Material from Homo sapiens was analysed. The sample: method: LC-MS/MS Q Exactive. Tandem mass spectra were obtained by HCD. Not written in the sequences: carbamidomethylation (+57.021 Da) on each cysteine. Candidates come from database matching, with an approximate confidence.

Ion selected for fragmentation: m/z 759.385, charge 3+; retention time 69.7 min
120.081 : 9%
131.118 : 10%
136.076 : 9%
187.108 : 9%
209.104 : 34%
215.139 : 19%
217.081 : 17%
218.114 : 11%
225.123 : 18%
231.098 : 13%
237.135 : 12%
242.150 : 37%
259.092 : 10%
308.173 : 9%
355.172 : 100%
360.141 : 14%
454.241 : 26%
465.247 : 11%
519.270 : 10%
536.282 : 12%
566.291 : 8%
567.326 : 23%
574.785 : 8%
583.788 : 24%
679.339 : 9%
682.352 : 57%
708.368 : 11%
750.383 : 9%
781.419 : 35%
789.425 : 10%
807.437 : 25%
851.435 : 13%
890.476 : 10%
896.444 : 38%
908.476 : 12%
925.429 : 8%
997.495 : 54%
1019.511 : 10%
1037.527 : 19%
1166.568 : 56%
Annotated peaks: 218.11 [y2], 355.17 [y3], 454.24 [y4], 567.33 [y5], 682.35 [y6], 781.42 [y7], 896.44 [y8], 997.50 [y9], 242.15 [b2], 708.37 [b6], 807.44 [b7], 908.48 [b8], 1037.53 [b9], 519.27 [b9 2+], 1166.57 [b10], 583.79 [b10 2+], 225.12 [b2-NH3], 789.43 [b7-H2O], 890.48 [b8-H2O], 1019.51 [b9-H2O], 574.79 [b10-H2O 2+], 209.10 [internal HA], 215.14 [internal IT], 217.08 [internal TD], 231.10 [internal TE], 237.14 [internal VH], 259.09 [internal EE], 308.17 [internal VHA], 360.14 [internal TEE], 465.25 [internal DLVH]
Putative peptide: LQVEHTVTEEITDVDLVHAQ (prob. 99%)
Modifications: none; Formula: C98H158N26O36; Calculated mass: 2275.1332 Da; Explained intensity: 88%; Protein match: Pyruvate carboxylase, mitochondrial (PC, P11498); Protein's organism: Homo sapiens